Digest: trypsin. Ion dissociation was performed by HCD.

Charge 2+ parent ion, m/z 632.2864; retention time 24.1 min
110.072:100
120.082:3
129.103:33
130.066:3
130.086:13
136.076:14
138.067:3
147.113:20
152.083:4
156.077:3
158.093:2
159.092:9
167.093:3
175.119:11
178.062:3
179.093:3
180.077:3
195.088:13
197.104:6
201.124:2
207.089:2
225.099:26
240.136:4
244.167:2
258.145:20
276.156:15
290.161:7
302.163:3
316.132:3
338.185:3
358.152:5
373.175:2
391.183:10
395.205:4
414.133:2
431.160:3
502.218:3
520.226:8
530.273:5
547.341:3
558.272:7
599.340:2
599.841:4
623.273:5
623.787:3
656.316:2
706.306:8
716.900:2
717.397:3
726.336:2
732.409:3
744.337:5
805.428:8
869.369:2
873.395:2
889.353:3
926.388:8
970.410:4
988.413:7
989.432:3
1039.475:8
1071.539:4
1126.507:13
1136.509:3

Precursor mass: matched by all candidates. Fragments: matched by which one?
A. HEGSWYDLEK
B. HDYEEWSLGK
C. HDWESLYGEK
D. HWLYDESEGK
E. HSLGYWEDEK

E fits best. Matched b and y ion counts: 4 for A, 2 for B, 4 for C, 2 for D and 15 for E.

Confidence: 0.99
Fragment annotation:
immonium H 110.07
y1-H2O 129.10
y1-NH3 130.09
immonium Y 136.08
y1 147.11
immonium W 159.09
a2 197.10
SL internal 201.12
b2-H2O 207.09
b2 225.10
y2-H2O 258.15
y2 276.16
WE internal 316.13
b3 338.19
y3-H2O 373.18
y3 391.18
b4 395.21
WED internal 431.16
y4-H2O 502.22
y4 520.23
a5 530.27
b5 558.27
y5 706.31
b6-H2O 726.34
y6 869.37
b7 873.40
y7 926.39
b8-H2O 970.41
b8 988.41
y8 1039.48
y9 1126.51